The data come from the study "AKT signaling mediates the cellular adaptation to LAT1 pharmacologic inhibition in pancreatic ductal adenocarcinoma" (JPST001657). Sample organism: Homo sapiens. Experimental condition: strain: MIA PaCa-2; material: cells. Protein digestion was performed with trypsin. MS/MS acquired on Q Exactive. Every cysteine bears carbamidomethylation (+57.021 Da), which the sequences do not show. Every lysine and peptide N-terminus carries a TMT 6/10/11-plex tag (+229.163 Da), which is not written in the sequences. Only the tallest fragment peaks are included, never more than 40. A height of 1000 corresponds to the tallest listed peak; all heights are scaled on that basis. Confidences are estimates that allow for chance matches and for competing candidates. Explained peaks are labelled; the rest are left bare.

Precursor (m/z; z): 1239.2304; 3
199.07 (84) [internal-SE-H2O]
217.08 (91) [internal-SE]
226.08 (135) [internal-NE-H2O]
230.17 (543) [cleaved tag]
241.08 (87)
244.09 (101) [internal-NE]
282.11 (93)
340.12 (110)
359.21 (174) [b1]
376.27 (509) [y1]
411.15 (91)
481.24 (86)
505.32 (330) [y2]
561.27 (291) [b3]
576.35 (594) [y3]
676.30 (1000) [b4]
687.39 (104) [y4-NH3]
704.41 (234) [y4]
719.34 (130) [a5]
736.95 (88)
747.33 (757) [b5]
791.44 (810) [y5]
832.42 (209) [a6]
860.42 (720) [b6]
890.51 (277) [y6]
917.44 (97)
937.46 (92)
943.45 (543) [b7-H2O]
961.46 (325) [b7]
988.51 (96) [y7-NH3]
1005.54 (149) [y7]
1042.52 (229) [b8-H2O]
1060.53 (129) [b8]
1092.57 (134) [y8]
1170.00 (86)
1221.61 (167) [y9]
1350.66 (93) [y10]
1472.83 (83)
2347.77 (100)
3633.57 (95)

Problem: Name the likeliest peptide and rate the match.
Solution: ESDDALTVNEETSEENNQMEESDVSQAEK (confident, 99%)

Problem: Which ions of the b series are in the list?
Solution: b1, b3, b4, b5, b6, b7 and b8.

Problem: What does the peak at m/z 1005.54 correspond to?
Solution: The peak at m/z 1005.54 comes from y7, that is, the last 7 residues (DVSQAEK), charge 1+.